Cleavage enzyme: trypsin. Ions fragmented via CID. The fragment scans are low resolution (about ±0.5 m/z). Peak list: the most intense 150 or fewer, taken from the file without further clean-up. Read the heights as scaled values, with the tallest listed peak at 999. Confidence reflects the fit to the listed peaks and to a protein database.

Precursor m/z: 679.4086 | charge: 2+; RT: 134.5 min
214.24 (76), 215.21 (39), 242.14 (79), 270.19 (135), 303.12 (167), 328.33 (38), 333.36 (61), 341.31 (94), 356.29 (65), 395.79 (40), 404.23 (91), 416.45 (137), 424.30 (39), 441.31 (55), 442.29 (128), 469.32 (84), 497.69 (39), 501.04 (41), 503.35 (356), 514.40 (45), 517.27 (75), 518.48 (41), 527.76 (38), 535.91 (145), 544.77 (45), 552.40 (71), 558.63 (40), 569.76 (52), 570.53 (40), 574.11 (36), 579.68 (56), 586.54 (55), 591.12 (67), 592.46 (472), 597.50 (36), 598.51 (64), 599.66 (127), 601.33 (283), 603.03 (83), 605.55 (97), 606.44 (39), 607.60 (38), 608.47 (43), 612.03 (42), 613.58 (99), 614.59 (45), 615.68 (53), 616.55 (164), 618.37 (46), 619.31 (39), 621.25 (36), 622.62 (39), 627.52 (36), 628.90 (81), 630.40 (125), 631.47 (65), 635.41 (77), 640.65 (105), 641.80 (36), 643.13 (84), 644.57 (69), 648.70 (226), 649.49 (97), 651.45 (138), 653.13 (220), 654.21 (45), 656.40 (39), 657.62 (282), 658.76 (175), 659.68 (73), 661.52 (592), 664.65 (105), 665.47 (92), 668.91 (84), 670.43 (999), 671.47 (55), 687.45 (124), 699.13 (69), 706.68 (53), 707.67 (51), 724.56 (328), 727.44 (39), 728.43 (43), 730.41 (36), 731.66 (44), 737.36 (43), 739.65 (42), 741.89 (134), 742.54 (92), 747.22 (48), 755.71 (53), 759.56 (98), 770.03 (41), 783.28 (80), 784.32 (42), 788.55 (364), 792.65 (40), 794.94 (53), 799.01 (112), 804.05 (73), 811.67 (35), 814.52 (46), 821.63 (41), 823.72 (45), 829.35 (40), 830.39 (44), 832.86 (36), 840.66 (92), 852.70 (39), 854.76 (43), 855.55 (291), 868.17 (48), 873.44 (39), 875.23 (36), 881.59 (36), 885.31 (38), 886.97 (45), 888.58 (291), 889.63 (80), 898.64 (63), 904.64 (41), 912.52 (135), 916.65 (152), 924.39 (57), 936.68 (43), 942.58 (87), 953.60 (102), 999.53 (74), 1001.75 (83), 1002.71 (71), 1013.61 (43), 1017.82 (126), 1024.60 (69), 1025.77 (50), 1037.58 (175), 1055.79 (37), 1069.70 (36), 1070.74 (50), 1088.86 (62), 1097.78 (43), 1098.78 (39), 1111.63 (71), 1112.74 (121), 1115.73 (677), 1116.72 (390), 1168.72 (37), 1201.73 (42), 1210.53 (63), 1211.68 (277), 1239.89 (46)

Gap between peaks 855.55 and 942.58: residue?
The distance between the peaks is 87.03, which fits the residue mass of serine (S), 87.03.

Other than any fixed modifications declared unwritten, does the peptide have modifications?
Yes, modified as follows: carbamylation on the N-terminus.

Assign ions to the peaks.
303.12 y3, 416.45 y4, 503.35 y5, 616.55 y6, 687.45 y7, 788.55 y8, 916.65 y9, 1017.82 y10, 1201.73 y12, 601.33 y12^2, 270.19 b2, 341.31 b3, 442.29 b4, 742.54 b7, 855.55 b8, 942.58 b9, 1055.79 b10, 1112.74 b11, 1211.68 b12, 598.51 y6-18, 898.64 y9-18, 1070.74 y11-18, 592.46 y12-18^2, 424.30 b4-18, 552.40 b5-18, 724.56 b7-18, 1037.58 b10-18, 242.14 a2, 670.43 prec-18^2

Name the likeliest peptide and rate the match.
[+43.0058]-LLATQTALSLGVK
Chance of being right: 85%